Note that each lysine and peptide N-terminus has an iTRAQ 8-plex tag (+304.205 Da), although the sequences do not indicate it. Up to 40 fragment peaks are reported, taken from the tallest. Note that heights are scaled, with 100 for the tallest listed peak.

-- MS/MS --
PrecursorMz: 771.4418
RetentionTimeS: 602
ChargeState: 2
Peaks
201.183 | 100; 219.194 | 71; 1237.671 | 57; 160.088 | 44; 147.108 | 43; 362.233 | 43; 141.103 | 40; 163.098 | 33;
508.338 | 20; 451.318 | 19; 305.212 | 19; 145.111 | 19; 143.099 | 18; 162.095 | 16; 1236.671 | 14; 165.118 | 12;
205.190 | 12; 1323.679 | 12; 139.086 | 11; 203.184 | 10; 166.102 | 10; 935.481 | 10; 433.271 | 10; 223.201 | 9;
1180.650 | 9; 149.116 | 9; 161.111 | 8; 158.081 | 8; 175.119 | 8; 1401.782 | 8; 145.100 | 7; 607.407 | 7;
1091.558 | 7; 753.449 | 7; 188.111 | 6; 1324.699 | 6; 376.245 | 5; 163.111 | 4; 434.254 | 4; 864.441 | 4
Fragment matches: {"451.32": "y1+ +K", "508.34": "y2+ +G", "607.41": "y3+ +V", "1180.65": "y10+", "362.23": "b1+ +G", "935.48": "b8+", "1091.56": "b10+ +VG", "305.21": "whole tag"}
Putative IDs: {"GPSGSSGTVGK": "90%"}
Mods: only the fixed ones
Formula: C51[13C]14H112N18[15N]2O22
Calculated mass: 1540.8670 Da
Intensity explained: 18%
Bond coverage: 4 of 10
From protein: Collagen, type I, alpha 1b (A0A3Q1ERK6)
Protein's organism: Acanthochromis polyacanthus
Measured neutral mass: 1540.869 Da
Residues the ladder does not order: P2-T8

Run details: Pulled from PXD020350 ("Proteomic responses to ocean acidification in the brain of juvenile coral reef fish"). Organism of origin: Acanthochromis polyacanthus. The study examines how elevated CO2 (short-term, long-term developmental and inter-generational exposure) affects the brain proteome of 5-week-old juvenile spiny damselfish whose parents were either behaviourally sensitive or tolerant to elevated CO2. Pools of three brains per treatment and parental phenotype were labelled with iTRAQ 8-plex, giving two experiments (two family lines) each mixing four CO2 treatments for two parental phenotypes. The sample: material: whole brain; time: juvenile, 5 weeks old; extract: protein, tryptic peptides, SCX fractionated; mixed channels: control and elevated CO2 (short-term, long-term, inter-generational) for sensitive and tolerant parental phenotypes. Protease: trypsin. The measurements were made on Q Exactive HF.